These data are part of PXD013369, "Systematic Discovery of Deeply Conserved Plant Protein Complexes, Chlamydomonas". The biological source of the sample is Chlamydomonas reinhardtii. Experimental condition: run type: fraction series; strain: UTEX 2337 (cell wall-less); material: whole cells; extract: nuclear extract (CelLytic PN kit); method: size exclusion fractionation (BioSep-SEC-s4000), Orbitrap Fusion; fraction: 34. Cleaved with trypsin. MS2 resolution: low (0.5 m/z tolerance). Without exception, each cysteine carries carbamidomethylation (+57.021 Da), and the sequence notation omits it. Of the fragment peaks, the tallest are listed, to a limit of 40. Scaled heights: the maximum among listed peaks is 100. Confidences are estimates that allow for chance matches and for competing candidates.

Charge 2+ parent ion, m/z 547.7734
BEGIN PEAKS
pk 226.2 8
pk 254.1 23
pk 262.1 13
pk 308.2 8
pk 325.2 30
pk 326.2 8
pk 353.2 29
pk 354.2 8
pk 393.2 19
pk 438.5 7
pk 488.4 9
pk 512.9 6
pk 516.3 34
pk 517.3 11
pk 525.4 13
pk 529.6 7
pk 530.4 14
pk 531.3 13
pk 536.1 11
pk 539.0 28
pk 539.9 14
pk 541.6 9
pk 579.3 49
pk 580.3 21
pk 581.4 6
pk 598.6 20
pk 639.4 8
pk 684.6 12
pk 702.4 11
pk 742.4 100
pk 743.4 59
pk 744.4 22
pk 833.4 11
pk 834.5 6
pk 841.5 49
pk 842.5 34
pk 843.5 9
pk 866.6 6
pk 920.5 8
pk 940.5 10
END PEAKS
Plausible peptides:
1. GPVVYWMSR (high)
PTMs: none | Elemental formula: C51H75N13O12S | Calculated mass: 1093.5379 Da | Precursor mass error: -5.1 ppm | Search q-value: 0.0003 | Protein's organism: Chlamydomonas reinhardtii
Ions assigned: a3 226.2; b3 254.1; y2 262.1; b4 353.2; b4 isotope 354.2; y3 393.2; a5 488.4; b5 516.3; b5 isotope 517.3; precursor-H2O++ 539.0; y4 579.3; y4 isotope 580.3; b6 702.4; y5 742.4; y5 isotope 743.4; b7 833.4; b7 isotope 834.5; y6 841.5; y6 isotope 842.5; b8 920.5; y7 940.5